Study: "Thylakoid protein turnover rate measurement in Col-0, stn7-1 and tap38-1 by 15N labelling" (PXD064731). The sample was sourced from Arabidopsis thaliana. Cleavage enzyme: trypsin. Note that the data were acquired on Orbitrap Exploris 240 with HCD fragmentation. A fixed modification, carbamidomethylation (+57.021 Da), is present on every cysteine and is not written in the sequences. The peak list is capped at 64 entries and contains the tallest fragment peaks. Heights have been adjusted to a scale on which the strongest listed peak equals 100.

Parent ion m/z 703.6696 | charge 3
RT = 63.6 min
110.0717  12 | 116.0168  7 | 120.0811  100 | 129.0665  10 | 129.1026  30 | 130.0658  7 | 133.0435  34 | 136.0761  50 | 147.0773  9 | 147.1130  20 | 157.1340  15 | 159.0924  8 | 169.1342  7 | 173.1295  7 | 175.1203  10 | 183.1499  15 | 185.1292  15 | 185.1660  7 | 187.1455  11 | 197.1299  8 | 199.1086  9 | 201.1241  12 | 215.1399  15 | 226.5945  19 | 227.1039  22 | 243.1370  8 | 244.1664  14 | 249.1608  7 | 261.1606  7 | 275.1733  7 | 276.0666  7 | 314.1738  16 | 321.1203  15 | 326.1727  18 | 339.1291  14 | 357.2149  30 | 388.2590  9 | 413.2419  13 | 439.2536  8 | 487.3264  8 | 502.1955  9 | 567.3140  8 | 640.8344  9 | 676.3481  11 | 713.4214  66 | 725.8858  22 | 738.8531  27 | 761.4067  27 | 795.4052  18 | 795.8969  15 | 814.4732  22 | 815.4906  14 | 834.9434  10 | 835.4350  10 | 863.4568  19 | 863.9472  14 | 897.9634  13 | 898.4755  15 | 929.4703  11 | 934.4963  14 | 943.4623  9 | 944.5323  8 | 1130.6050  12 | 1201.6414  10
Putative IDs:
- (pyro)-QASSYICDAGEELAELNKK, probability 0.90
PTMs: cyclisation to pyroglutamate on the N-terminus
Backbone bonds with an ion: 6 of 18
Residues the ladder does not order: Q1-I6, C7-D8, G10-E11, L13-K18
Ions assigned:
ion	m/z
imm(Y)	136.08
imm(C(cam))	133.04
y1-18	129.10
y13(2+)	738.85
y1	147.11
b4-18	339.13
y7	815.49
y10	1130.61
y11	1201.64
b5-18	502.20
y8	944.53